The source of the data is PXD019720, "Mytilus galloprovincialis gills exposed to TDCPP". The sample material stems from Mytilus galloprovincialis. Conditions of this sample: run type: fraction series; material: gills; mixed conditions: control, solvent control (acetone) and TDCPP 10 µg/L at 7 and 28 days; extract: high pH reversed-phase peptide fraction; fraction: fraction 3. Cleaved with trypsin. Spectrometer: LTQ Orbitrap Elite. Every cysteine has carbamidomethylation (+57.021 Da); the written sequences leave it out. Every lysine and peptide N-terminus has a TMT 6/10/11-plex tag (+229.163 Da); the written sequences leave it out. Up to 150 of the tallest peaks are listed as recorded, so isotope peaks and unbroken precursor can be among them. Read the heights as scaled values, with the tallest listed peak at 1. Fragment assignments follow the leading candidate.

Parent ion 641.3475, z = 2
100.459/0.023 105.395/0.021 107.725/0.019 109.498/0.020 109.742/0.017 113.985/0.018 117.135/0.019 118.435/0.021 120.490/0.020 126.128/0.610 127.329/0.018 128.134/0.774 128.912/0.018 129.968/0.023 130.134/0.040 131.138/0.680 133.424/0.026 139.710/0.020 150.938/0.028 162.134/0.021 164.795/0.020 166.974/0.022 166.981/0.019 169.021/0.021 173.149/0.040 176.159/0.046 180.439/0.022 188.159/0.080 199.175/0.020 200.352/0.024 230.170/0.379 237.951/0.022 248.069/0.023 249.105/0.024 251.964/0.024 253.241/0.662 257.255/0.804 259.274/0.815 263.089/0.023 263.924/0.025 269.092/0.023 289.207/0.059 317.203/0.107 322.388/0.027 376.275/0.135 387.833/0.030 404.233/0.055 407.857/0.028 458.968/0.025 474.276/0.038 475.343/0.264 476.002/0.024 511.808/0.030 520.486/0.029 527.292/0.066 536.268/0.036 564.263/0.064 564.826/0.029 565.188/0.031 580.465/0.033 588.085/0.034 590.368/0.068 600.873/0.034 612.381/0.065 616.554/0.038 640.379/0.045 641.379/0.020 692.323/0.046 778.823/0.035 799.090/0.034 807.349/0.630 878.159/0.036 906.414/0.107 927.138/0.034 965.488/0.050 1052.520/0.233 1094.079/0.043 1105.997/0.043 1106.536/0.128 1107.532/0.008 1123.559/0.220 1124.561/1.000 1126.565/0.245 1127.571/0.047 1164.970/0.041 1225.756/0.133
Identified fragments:
y1	376.275
y2	475.343
y3	590.368
y6	965.488
b1	317.203
b2	404.233
b3	564.263
b4	692.323
b5	807.349
b6	906.414
a1	289.207
a3	536.268
tag ion	230.170
reporter ion	126.128
reporter ion	128.134
reporter ion	130.134
reporter ion	131.138
Matches: {"SSCQDVK": 0.99}
Mass error: +0.3 ppm; Protein match: Sepiapterin reductase (MGAL_10B085214, A0A8B6H4Y6); Taxon: Mytilus galloprovincialis; Order not shown by the fragments: none